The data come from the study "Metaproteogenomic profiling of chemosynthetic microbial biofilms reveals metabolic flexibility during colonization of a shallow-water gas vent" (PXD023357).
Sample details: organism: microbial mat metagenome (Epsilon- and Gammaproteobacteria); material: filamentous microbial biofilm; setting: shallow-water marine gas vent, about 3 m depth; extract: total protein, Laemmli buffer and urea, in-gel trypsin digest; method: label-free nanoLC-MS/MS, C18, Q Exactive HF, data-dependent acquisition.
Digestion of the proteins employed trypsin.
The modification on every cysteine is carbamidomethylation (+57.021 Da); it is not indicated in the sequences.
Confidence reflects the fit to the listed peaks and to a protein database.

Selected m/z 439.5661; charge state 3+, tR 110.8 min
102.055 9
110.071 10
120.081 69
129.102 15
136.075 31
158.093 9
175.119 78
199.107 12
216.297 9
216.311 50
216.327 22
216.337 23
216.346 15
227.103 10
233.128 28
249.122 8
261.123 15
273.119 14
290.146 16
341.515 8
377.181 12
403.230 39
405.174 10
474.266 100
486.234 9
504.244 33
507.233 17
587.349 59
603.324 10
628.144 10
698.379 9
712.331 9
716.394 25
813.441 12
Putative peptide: SGPYVPEIAIDR - 0.99
Modified residues: none | Chemical formula: C59H93N15O19 | Calculated mass: 1315.6772 Da | Share of listed intensity explained: 67% | Bonds covered: 8 of 11 | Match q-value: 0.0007 | Order not shown by the fragments: S1-Y4
Marked peaks:
m/z 175.119: y1
m/z 290.146: y2
m/z 403.230: y3
m/z 474.266: y4
m/z 587.349: y5
m/z 716.394: y6
m/z 813.441: y7
m/z 405.174: b4
m/z 504.244: b5
m/z 158.093: y1-NH3
m/z 273.119: y2-NH3
m/z 698.379: y6-H2O
m/z 486.234: b5-H2O
m/z 712.331: b7-H2O
m/z 377.181: a4
m/z 199.107: PE-CO internal
m/z 227.103: PE internal
m/z 233.128: PY-CO internal
m/z 261.123: PY internal
m/z 102.055: immonium E
m/z 136.075: immonium Y